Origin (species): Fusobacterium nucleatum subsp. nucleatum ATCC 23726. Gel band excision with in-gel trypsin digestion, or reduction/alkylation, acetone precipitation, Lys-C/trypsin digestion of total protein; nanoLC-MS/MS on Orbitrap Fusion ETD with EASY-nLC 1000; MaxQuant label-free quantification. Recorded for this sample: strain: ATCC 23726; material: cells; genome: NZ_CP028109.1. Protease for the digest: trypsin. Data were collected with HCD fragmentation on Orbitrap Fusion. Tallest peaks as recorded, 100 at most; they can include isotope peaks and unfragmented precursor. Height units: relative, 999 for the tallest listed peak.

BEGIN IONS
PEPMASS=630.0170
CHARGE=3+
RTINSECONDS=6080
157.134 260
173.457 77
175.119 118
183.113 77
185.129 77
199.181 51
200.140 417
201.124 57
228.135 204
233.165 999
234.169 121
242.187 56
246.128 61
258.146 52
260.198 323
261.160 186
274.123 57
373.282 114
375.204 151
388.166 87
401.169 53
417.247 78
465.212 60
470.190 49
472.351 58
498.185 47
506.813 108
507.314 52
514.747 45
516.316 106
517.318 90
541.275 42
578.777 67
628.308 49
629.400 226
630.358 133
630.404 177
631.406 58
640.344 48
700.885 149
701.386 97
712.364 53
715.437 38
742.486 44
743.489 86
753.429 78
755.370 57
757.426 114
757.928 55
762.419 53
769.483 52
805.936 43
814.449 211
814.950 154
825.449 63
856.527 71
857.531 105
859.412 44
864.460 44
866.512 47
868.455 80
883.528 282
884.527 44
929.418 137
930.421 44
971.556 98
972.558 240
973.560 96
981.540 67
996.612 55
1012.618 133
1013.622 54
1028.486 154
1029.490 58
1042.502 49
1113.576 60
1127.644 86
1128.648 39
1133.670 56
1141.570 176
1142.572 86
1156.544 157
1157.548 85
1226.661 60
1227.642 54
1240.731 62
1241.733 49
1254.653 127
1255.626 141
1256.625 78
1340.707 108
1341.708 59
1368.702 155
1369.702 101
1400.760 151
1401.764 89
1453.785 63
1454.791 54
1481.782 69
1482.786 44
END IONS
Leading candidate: FINIC[+57.0215]IDSRPAEVLLK (0.99)
Chemical formula: C85H142N22O24S | Theoretical neutral mass: 1887.0288 Da | Precursor error: +0.2 ppm | Measured neutral mass: 1887.029 Da | Order not fixed by the main ion series: F1-I2, S8-R9, P10-E12, L15-K16
Peak annotations: 260.198 = y2+; 373.282 = y3+; 472.351 = y4+; 769.483 = y7+; 1012.618 = y9+; 506.813 = y9++; 1127.644 = y10+; 1240.731 = y11+; 1400.760 = y12+; 700.885 = y12++; 757.426 = y13++; 814.449 = y14++; 261.160 = b2+; 375.204 = b3+; 242.187 = y2-H2O+; 859.412 = b7-NH3+; 233.165 = a2+; 388.166 = int(NIC[+57.0215]); 234.169 = a2+ 13C; 507.314 = y9++ 13C; 701.386 = y12++ 13C; 757.928 = y13++ 13C; 814.950 = y14++ 13C; 1013.622 = y9+ 13C; 1128.648 = y10+ 13C; 1241.733 = y11+ 13C; 1401.764 = y12+ 13C